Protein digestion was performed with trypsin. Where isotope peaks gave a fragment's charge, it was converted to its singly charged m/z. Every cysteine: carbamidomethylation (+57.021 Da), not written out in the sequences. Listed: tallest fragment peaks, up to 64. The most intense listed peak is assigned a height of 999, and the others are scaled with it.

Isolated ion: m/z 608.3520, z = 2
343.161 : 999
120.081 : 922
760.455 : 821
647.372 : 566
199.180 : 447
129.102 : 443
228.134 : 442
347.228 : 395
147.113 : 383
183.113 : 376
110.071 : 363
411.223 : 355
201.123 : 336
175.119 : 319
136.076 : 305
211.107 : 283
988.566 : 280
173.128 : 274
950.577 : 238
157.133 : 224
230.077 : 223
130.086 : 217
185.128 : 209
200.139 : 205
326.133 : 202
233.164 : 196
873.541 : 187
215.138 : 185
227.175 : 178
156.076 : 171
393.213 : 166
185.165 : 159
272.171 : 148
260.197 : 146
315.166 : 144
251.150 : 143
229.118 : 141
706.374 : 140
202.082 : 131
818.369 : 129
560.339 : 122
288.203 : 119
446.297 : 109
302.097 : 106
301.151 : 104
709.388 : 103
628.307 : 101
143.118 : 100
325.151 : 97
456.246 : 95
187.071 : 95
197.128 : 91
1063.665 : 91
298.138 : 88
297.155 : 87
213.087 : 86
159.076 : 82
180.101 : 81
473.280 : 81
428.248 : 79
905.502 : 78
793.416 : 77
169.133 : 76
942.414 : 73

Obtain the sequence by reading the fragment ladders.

Neutral mass 1214.689 Da (precursor m/z 608.3520, 2+).

We read the y series from the C-terminus, starting from water plus a proton (19.018):
y1 147.113: +128.095 = K
y2 260.197: +113.084 = L/I
y3 347.228: +87.031 = S
y4 446.297: +99.069 = V
y5 560.339: +114.042 = N
y6 647.372: +87.033 = S
y7 760.455: +113.083 = L/I
y8 873.541: +113.086 = L/I
y9 988.566: +115.025 = D
Subtracting the last y ion from MH+: 227.13 = tentatively A + R, or L/I + N, or Q + V, order unknown

We read the b series from the N-terminus, starting from a proton (1.007):
b2 228.134: +227.127 = tentatively A + R, or L/I + N, or Q + V, order unknown
b3 343.161: +115.027 = D
b4 456.246: +113.085 = L/I

That gives (227.127 Da)DLLSNVSLK; these steps do not settle the rest. Leu and Ile weigh the same, so both are written L.

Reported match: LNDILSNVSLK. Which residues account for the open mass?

Gap 227.127 -> LN (227.127)
Peptide mass: 1214.687 Da (calculated).

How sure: 0.99
Assignments:
129.102 → y1-18
130.086 → y1-17
147.113 → y1
200.139 → a2
211.107 → b2-17
228.134 → b2
260.197 → y2
301.151 → int(SNV)
315.166 → a3
325.151 → b3-18
326.133 → b3-17
343.161 → b3
347.228 → y3
428.248 → a4
446.297 → y4
456.246 → b4
560.339 → y5
647.372 → y6
760.455 → y7
873.541 → y8
988.566 → y9